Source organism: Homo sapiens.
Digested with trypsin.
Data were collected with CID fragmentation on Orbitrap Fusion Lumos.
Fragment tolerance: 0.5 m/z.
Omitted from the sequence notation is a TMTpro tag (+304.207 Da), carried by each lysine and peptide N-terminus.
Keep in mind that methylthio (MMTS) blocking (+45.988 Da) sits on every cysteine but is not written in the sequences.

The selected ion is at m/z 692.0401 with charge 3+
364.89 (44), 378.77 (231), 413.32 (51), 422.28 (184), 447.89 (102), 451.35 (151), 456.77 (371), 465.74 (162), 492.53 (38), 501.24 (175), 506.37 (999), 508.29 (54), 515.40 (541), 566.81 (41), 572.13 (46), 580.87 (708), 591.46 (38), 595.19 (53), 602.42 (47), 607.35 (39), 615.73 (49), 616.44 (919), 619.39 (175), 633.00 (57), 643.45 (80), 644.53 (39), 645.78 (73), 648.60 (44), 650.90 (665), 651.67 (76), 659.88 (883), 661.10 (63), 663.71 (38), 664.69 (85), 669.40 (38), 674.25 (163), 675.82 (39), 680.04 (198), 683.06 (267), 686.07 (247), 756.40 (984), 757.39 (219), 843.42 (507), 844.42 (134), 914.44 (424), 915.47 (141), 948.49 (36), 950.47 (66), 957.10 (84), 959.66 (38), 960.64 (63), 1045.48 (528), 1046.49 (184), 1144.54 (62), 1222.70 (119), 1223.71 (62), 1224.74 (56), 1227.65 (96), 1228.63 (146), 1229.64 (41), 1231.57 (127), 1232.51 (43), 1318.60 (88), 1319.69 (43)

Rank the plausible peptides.
SNIHSSVMASPGGLSAVR [99%]

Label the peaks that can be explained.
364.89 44 unassigned
378.77 231 b4^2+ or y8^2+
413.32 51 unassigned
422.28 184 y9^2+ or b5^2+
447.89 102 unassigned
451.35 151 unassigned
456.77 371 unassigned
465.74 162 b6^2+
492.53 38 unassigned
501.24 175 unassigned
506.37 999 b2
508.29 54 unassigned
515.40 541 b7^2+
566.81 41 unassigned
572.13 46 unassigned
580.87 708 b8^2+
591.46 38 unassigned
595.19 53 unassigned
602.42 47 y6
607.35 39 unassigned
615.73 49 unassigned
616.44 919 y13^2+ or b9^2+
619.39 175 b3
633.00 57 unassigned
643.45 80 unassigned
644.53 39 unassigned
645.78 73 unassigned
648.60 44 unassigned
650.90 665 b10-H2O^2+ or y14-H2O^2+
651.67 76 unassigned
659.88 883 y14^2+ or b10^2+
661.10 63 unassigned
663.71 38 unassigned
664.69 85 unassigned
669.40 38 unassigned
674.25 163 unassigned
675.82 39 unassigned
680.04 198 unassigned
683.06 267 unassigned
686.07 247 parent-H2O^3+
756.40 984 y8 or b4
757.39 219 unassigned
843.42 507 y9 or b5
844.42 134 unassigned
914.44 424 y10
915.47 141 y10 iso1
948.49 36 unassigned
950.47 66 b17^2+
957.10 84 unassigned
959.66 38 unassigned
960.64 63 unassigned
1045.48 528 y11
1046.49 184 y11 iso1
1144.54 62 y12
1222.70 119 unassigned
1223.71 62 unassigned
1224.74 56 unassigned
1227.65 96 unassigned
1228.63 146 unassigned
1229.64 41 unassigned
1231.57 127 y13 or b9
1232.51 43 unassigned
1318.60 88 y14 or b10
1319.69 43 unassigned